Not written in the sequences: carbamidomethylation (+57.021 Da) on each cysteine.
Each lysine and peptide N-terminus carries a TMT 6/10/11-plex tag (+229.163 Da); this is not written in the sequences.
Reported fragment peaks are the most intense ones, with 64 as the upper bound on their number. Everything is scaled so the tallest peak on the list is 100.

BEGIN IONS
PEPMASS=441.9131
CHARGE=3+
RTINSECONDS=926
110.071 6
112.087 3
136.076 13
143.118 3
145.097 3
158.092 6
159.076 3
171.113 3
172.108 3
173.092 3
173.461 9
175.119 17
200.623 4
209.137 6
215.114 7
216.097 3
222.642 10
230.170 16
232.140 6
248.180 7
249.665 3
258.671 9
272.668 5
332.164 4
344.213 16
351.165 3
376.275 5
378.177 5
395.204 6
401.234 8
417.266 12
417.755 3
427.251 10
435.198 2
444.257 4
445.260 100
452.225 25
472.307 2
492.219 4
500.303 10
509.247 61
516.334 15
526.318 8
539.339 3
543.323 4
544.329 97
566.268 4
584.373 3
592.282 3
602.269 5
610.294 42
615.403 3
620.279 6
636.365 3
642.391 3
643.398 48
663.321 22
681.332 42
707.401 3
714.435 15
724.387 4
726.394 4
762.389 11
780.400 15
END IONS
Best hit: NTVVATGGYGR
Confidence: confident
PTMs: only the fixed ones | Theoretical neutral mass: 1322.7146 Da | Error: +2.2 ppm | Share of listed intensity explained: 83% | Bond coverage: 10 of 10 | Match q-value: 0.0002 | Protein: Succinate dehydrogenase [ubiquinone] flavoprotein subunit, mitochondrial (SDHA, P31040) | Protein positions: 251-261 | Observed mass: 1322.717 Da
Interpreted peaks: 112.087 = imm. R-NH3 | 136.076 = imm. Y | 143.118 = internal VA-CO | 145.097 = internal AT-CO | 158.092 = y1-NH3+ | 159.076 = internal TG | 171.113 = internal VA | 173.092 = internal AT | 175.119 = y1+ | 215.114 = y2-NH3+ | 216.097 = internal TGG | 230.170 = whole tag | 232.140 = y2+ | 332.164 = y7-H2O++ | 344.213 = b1+ | 378.177 = y3-NH3+ | 395.204 = y3+ | 417.266 = a2+ | 427.251 = b2-H2O+ | 435.198 = y4-NH3+ | 445.260 = b2+ | 452.225 = y4+ | 492.219 = y5-NH3+ | 509.247 = y5+ | 516.334 = a3+ | 526.318 = b3-H2O+ | 544.329 = b3+ | 592.282 = y6-H2O+ | 610.294 = y6+ | 615.403 = a4+ | 643.398 = b4+ | 663.321 = y7-H2O+ | 681.332 = y7+ | 714.435 = b5+ | 762.389 = y8-H2O+ | 780.400 = y8+

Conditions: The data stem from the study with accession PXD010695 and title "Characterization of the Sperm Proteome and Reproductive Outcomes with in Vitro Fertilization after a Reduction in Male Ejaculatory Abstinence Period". The specimen is from Homo sapiens. Sample conditions: material: sperm from semen; clinical group: normal. Proteolytic enzyme: trypsin. The mass spectrometer used was Orbitrap Fusion, with HCD as the fragmentation method.